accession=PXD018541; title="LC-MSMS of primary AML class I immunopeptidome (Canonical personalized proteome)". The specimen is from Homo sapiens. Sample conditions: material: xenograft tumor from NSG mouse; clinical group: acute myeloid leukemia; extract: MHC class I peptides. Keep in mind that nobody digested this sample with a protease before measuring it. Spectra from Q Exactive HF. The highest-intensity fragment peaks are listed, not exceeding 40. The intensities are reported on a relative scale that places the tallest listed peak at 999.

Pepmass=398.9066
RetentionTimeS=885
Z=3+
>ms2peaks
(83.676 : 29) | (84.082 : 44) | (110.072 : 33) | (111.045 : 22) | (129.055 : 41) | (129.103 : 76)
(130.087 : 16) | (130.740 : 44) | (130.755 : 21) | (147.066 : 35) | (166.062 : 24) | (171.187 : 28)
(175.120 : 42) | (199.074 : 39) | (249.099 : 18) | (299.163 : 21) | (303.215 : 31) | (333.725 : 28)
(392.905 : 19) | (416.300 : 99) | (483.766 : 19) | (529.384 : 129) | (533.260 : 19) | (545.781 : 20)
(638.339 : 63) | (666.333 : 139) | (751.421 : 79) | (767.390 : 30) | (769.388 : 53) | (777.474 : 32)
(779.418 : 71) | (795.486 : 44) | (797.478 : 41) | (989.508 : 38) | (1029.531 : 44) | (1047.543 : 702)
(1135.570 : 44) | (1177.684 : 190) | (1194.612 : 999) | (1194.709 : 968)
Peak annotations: precursor = 1194.709 | b5 = 666.333 | y4 = 529.384 | y3 = 416.300 | a6 = 751.421 | b6 = 779.418 | a5 = 638.339 | imm(K-17) = 84.082 | y6 = 795.486 | y1 = 175.120 | imm(H) = 110.072 | y6-18 = 777.474 | y2 = 303.215 | y5(2+) = 333.725 | precursor-18(3+) = 392.905
Potential peptides:
1) KRDEHLLKR 99%
Molecular formula: C51H91N19O14; Calculated mass: 1193.6993 Da; Explained intensity: 41%; Bond coverage: 6 of 8; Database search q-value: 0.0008; Protein: Importin subunit alpha-3 (KPNA4, O00629); Protein positions: 40-48